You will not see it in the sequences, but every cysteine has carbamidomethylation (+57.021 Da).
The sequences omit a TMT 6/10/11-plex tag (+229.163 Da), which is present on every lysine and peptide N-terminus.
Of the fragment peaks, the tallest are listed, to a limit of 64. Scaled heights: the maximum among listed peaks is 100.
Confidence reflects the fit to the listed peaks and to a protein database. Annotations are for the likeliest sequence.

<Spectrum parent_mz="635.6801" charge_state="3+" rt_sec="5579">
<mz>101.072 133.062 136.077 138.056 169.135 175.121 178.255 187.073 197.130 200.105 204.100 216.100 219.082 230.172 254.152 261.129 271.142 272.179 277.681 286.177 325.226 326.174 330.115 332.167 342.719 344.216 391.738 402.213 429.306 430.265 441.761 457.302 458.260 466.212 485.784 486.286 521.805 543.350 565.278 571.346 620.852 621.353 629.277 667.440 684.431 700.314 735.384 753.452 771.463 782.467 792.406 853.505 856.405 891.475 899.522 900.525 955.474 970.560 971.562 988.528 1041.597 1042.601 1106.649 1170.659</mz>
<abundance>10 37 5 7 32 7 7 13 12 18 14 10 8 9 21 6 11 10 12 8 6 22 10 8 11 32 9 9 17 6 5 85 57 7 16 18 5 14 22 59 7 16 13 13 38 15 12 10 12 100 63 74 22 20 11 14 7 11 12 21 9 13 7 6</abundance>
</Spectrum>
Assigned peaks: 136.08 -> imm(Y), 175.12 -> y_1+, 230.17 -> tag ion, 254.15 -> int PVG, 326.17 -> int PLD, 344.22 -> b_1+, 402.21 -> y_4-CH4SO+, 429.31 -> a_2+, 457.30 -> b_2+, 466.21 -> y_4+, 565.28 -> y_5-CH4SO+, 629.28 -> y_5+, 667.44 -> b_4+, 700.31 -> y_6+, 735.38 -> y_7-CH4SO+, 782.47 -> b_5+, 792.41 -> y_8-CH4SO+, 853.51 -> b_6+, 856.41 -> y_8+, 891.48 -> y_9-CH4SO+, 955.47 -> y_9+, 988.53 -> y_10-CH4SO+, 1106.65 -> b_9+
What it could be:
1. NLPLDAPVGVAYSGM[Oxidation]R, probability 0.99
Mods: oxidation on M15; Error: +8.2 ppm; Matched intensity: 50%; Backbone bonds with an ion: 12 of 15; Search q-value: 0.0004; Organism: Desulfitobacterium hafniense

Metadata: Sample: Desulfitobacterium hafniense DCB-2. The sample: strain: DCB-2; material: cells; extract: OFF-Gel peptide fraction; fraction: 04. The protease used was trypsin. The peptide ions were fragmented by HCD; the mass spectrometer was Orbitrap Fusion Lumos.